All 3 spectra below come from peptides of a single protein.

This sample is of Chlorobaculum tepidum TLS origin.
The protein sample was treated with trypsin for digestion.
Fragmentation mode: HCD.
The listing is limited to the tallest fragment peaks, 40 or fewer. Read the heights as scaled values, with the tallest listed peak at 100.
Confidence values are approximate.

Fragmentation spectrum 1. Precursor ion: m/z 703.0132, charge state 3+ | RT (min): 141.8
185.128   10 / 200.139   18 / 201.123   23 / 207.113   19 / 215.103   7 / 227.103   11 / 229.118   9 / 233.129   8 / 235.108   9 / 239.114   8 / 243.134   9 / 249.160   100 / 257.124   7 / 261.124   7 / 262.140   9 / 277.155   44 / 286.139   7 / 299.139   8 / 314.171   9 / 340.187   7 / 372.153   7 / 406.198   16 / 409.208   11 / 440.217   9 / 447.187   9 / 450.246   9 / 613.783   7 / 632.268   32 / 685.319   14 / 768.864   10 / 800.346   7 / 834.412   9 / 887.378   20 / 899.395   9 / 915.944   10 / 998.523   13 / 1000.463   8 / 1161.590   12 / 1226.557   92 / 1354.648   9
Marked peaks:
internal AK	200.14
internal IS	201.12
internal PE	227.10
internal LE	243.13
a_2	249.16
y_2	262.14
b_2	277.16
internal LEA	314.17
internal PEI	340.19
internal YLE	406.20
y_3	409.21
b_3	440.22
y_10^2	613.78
y_5	685.32
y_13-H2O^2	768.86
y_6	800.35
y_14^2	834.41
y_7	887.38
y_15^2	915.94
y_8	1000.46
y_10	1226.56
y_11	1354.65
Top hit: LYYLEAKPEISDFEFDK 99%

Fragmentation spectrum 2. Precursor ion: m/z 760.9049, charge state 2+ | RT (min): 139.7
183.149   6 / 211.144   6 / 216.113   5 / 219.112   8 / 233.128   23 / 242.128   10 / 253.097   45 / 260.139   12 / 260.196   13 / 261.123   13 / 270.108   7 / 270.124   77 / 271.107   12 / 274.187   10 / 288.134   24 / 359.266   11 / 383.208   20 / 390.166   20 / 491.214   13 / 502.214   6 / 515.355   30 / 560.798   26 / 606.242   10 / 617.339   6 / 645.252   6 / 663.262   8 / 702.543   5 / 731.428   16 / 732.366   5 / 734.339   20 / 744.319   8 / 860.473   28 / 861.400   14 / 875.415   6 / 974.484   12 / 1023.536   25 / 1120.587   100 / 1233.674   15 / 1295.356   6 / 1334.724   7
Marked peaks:
internal LP-CO	183.15
internal LP	211.14
internal PY-CO	233.13
a_2	260.14
y_2	260.20
internal PY	261.12
b_2-H2O	270.12
b_2	288.13
y_3	359.27
b_3-H2O	383.21
internal PYE	390.17
internal PYET	491.21
y_5	515.36
y_10^2	560.80
internal PYETD	606.24
y_11^2	617.34
internal PYETDG	663.26
y_7	731.43
y_8	860.47
y_9	1023.54
y_10	1120.59
y_11	1233.67
y_12	1334.72
Top hit: WTLPYETDGVVLK 99%

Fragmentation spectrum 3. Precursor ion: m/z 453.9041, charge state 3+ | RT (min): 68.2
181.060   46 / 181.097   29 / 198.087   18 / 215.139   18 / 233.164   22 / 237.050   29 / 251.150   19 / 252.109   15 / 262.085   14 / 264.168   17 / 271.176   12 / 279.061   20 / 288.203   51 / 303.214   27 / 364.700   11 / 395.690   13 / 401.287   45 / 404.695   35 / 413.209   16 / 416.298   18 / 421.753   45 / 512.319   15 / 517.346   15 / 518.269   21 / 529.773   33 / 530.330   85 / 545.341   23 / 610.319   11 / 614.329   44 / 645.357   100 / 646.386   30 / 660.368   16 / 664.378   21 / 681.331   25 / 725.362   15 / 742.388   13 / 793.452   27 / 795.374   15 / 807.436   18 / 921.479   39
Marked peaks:
y_4-H2O^2	264.17
y_2	303.21
y_3	416.30
y_8^2	529.77
y_4	545.34
y_5	660.37
y_6	807.44
y_7	921.48
Top hit: STLHNFDEIKR 99%

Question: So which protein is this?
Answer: DNA ligase (ligA, Q8KF74).

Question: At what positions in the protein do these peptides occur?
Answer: LYYLEAKPEISDFEFDK (23-39), WTLPYETDGVVLK (285-297), STLHNFDEIKR (363-373).

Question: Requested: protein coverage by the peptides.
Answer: They cover 6% of the protein, 41 of its 674 residues.